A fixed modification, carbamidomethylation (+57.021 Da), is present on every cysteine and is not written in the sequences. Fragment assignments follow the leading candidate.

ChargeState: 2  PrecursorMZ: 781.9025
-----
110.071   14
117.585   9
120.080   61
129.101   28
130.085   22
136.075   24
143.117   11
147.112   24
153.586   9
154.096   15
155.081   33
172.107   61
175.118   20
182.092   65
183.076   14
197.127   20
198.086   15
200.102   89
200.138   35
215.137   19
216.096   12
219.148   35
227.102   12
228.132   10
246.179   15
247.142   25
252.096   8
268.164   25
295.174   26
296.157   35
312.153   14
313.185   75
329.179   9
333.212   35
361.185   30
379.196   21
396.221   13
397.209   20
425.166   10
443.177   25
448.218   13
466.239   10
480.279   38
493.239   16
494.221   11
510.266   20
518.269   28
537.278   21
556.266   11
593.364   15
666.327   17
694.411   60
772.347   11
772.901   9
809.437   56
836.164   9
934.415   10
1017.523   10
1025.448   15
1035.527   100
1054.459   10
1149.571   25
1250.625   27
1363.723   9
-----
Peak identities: immonium F 120.08, y1-18 129.10, y1-17 130.09, y1 147.11, a2 172.11, b2-18 182.09, b2-17 183.08, int. IT-18 197.13, int. TN-18 198.09, b2 200.10, int. IT 215.14, int. TN 216.10, int. PE 227.10, y2 246.18, b3-18 295.17, b3-17 296.16, b3 313.19, int. ITN 329.18, y3 333.21, b4-18 396.22, b4-17 397.21, int. PEN(+0.98)T 443.18, y4 480.28, b5-18 510.27, y9^2 518.27, y5 593.36, y6 694.41, precursor-18^2 772.90, y7 809.44, y9-18 1017.52, y9 1035.53, y10 1149.57, y11 1250.63
Suggested sequence: QAITNPEN(+0.98)TIFSVK
How sure: confident
Modified residues: deamidation on N8
Calculated mass: 1561.7988 Da
Error: -5.3 ppm
Bonds covered: 11 of 13
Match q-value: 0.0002
Neutral mass: 1561.790 Da
Residues whose order the peaks leave open: Q1-A2, P6-E7

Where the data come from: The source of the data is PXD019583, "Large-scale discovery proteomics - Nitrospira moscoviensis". The analysed material came from Nitrospira moscoviensis. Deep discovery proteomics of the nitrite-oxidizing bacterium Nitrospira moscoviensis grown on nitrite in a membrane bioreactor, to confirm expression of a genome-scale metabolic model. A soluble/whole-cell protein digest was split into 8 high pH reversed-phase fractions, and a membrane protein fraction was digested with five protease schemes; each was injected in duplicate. Experimental condition: run type: fraction series; strain: M-1; genome: NZ_CP011801.1; material: cells; medium: NOB mineral salts medium with nitrite; setting: membrane bioreactor, steady state; extract: soluble protein fraction, high pH reversed-phase fractionated; fraction: high pH fraction 4. enzyme=trypsin. Measured on Q Exactive.